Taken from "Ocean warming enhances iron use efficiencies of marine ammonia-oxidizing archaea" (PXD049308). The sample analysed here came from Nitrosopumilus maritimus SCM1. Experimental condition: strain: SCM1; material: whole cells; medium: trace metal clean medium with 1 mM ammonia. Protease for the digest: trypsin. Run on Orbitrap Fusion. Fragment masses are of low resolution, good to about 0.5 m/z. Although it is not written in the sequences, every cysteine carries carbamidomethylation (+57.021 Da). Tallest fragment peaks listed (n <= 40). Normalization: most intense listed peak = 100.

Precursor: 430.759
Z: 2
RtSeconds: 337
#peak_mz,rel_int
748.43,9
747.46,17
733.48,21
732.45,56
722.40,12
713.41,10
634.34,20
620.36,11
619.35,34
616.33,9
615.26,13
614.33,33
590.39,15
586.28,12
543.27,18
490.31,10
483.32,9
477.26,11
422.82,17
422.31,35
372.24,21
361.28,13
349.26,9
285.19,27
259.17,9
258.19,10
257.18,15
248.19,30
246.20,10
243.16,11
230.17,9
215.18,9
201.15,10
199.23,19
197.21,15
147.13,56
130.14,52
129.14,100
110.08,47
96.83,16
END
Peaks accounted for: 147.13: y1+ +K, 248.19: y2+ +T, 361.28: y3+ +I, 490.31: y4+ +E, 619.35: y5+ +E, 732.45: y6+ +L, 129.14: y1-H2O+, 230.17: y2-H2O+, 483.32: b4-NH3+, 620.36: y5+ isotope, 733.48: y6+ isotope
Putative peptide: KLEEITK
Probability correct: 99%
PTMs: none
Calculated monoisotopic mass: 859.5015 Da
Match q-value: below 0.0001
Species: Nitrosopumilus maritimus
Measured neutral mass: 859.503 Da